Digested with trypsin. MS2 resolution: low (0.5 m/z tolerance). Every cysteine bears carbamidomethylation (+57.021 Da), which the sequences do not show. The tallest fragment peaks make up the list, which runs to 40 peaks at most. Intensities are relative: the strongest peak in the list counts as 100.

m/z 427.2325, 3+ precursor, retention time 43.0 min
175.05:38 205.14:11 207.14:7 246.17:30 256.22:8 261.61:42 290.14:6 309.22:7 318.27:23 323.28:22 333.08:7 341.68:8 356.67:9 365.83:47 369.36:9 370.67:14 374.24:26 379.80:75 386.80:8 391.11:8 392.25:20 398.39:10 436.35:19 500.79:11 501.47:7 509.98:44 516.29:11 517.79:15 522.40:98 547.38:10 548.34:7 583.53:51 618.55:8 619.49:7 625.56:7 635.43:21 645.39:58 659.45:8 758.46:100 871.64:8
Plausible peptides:
  VREMELIYAR [high]
Precursor mass error: +0.2 ppm; Matched intensity: 67%; Bonds covered: 7 of 9; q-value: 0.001; Source protein: Major vault protein (Mvp, Q62667); Position in protein: 765-774; Stretches of unproven order: V1-R2, E3-M4
Ions assigned:
175.05:38(y1) 205.14:11(y3(2+)) 207.14:7(?) 246.17:30(y2) 256.22:8(b2) 261.61:42(y4(2+)) 290.14:6(?) 309.22:7(y5-18(2+)) 318.27:23(y5(2+)) 323.28:22(b5(2+)) 333.08:7(?) 341.68:8(?) 356.67:9(?) 365.83:47(?) 369.36:9(?) 370.67:14(b6-18(2+)) 374.24:26(?) 379.80:75(b6(2+)) 386.80:8(?) 391.11:8(?) 392.25:20(y3-17) 398.39:10(?) 436.35:19(b7(2+)) 500.79:11(?) 501.47:7(?) 509.98:44(?) 516.29:11(b4) 517.79:15(b8(2+)) 522.40:98(y4) 547.38:10(?) 548.34:7(?) 583.53:51(?) 618.55:8(?) 619.49:7(?) 625.56:7(?) 635.43:21(y5) 645.39:58(b5) 659.45:8(?) 758.46:100(b6) 871.64:8(b7)